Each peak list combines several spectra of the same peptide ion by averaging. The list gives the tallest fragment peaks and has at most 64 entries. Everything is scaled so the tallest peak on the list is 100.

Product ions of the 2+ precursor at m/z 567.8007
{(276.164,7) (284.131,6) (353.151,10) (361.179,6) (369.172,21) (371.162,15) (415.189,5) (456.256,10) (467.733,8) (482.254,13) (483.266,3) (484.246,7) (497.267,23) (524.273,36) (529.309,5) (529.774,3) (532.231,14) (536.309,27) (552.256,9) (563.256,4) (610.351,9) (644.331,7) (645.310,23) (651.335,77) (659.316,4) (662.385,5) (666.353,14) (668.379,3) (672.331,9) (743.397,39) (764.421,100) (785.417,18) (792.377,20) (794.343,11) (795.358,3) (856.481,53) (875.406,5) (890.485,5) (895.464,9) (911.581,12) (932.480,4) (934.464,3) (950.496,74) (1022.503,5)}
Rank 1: SPWLDFITR [0.99]
Modifications: none; Molecular formula: C54H79N13O14; Monoisotopic mass: 1133.5869 Da; Share of listed intensity explained: 51%; Backbone bonds with an ion: 6 of 8
Annotated peaks:
- 764.42: y6
- 651.34: y5
- 950.50: y7
- 524.27: y8++
- 536.31: y4
- 371.16: b3
- 353.15: b3-H2O
- 456.26: a4
- 484.25: b4
- 276.16: y2
- 284.13: int(PW)
- 415.19: int(WLD)
- 932.48: y7-H2O
- 659.32: int(PWLDF)

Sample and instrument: The sample was obtained from Zea mays. The fragments were produced by CID.